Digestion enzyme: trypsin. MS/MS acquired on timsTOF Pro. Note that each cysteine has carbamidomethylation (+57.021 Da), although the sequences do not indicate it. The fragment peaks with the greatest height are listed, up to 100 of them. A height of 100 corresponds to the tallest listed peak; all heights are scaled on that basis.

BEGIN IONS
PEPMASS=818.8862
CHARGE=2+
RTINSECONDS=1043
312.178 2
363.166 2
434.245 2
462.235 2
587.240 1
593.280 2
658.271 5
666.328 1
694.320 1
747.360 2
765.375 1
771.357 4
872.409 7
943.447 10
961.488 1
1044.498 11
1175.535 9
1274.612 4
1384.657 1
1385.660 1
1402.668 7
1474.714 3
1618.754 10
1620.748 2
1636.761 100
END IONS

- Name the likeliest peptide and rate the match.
  1. YAQVMTATLACDHR: 0.99

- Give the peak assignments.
  312.178 y2; 363.166 b3; 434.245 a4; 462.235 b4; 587.240 y4; 593.280 b5; 658.271 y5; 666.328 a6; 694.320 b6; 747.360 b7-H2O; 765.375 b7; 771.357 y6; 872.409 y7; 943.447 y8; 961.488 b9-H2O; 1044.498 y9; 1175.535 y10; 1274.612 y11; 1384.657 y12-H2O; 1385.660 y12-NH3; 1402.668 y12; 1636.761 p

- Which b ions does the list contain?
  b3, b4, b5, b6 and b7.

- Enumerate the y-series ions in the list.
  y2, y4, y5, y6, y7, y8, y9, y10, y11 and y12.

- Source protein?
  Acetyltransferase component of pyruvate dehydrogenase complex (L914_12583, W2MZ75), residues 441 to 454; the same sequence is also encoded elsewhere (other genes: 2).

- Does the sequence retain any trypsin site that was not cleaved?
  No site was missed.